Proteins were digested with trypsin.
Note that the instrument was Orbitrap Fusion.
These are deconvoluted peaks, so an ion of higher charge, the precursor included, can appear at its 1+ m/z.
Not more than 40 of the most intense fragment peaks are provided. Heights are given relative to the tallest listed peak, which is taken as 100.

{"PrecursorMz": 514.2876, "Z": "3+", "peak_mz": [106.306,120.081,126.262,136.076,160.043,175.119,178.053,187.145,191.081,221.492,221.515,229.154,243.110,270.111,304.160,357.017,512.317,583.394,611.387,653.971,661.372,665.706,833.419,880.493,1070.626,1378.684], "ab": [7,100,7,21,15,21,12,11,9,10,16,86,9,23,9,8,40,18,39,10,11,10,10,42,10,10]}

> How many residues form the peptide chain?
13 residues.

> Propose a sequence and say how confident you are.
IRLEVPGDFPLER - 99%

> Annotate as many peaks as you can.
immonium F	120.081
y1	175.119
y2	304.160
b4	512.317
a5	583.394
b5	611.387
y5	661.372
y7	833.419
b8	880.493

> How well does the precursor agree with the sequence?
With a calculated m/z of 514.2876, the error comes to 0.0 ppm.